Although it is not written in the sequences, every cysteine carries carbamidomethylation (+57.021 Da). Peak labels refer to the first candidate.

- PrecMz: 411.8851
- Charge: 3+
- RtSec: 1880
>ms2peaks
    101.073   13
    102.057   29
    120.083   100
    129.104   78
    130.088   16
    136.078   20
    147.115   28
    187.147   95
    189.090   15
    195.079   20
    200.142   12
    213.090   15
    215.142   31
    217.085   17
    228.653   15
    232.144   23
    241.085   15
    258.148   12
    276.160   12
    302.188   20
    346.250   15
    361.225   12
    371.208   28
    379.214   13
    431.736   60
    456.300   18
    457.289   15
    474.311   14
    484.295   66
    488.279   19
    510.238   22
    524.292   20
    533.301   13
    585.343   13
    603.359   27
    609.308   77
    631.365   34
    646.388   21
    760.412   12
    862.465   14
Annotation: 147.115 [y1 +K], 276.160 [y2 +E], 533.301 [y4 +KE], 646.388 [y5 +L], 862.465 [y7 +SE], 431.736 [y7²⁺], 488.279 [y8²⁺ +L], 129.104 [y1-H2O], 130.088 [y1-NH3], 258.148 [y2-H2O], 379.214 [y6-H2O²⁺], 241.085 [b2-H2O], 102.057 [a1]
Peptide: EELSELKEEK 99%
Elemental formula: C52H88N12O22; Precursor error: +16.1 ppm; Explained intensity: 30%; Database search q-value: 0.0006; Precursor neutral mass: 1232.633 Da

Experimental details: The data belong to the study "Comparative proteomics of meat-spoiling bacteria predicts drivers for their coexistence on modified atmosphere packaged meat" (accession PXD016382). Sample details: material: bacterial cells; medium: meat simulation medium; time: exponential growth phase. The sample was digested using trypsin. Setup: Q Exactive HF-X, HCD.